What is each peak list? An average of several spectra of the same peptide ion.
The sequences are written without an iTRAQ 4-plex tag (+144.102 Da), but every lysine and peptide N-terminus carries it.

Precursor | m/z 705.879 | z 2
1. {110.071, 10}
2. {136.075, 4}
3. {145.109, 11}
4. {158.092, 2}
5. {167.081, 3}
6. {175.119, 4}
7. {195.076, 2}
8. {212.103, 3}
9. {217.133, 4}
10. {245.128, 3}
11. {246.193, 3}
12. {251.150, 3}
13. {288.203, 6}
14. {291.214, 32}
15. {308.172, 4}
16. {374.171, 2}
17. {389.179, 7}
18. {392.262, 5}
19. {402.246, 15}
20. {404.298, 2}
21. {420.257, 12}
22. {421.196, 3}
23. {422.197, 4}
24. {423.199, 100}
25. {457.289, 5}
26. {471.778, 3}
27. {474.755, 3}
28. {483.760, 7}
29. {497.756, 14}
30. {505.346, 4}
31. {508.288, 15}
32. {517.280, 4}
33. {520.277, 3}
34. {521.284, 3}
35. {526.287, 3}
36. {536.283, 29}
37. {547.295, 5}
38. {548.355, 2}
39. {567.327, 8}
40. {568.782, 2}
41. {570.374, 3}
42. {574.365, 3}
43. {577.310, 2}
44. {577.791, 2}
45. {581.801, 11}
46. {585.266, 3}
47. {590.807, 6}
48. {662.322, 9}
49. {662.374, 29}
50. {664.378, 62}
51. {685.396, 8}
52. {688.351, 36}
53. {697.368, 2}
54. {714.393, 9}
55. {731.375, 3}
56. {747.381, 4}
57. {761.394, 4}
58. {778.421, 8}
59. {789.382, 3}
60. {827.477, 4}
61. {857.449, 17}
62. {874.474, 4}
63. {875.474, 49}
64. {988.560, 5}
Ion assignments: y1 +K at 291.214 | y2 +E at 420.257 | y3 +F at 567.327 | y4 +P at 664.378 | y5 +N at 778.421 | y6 +P at 875.474 | y7 +I at 988.560 | b1 +Y at 308.172 | b2 +D at 423.199 | b3 +I at 536.283 | b5 +PN at 747.381 | y2-H2O at 402.246 | y5-NH3 at 761.394 | a3 at 508.288 | precursor-NH3²⁺ at 697.368 | internal-PN at 212.103 | internal-PF-CO at 217.133 | internal-PF at 245.128 | internal-PFE at 374.171 | internal-PNPFE at 585.266 | Imm-Y at 136.075 | tag ion at 145.109
Leading candidate: YDIPNPFEK
Posterior probability: 99%
Monoisotopic mass: 1409.7435 Da
Matched intensity: 59%
Backbone bonds with an ion: 8 of 8

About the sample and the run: Sample: Plasmodium falciparum. Ion dissociation was performed by HCD.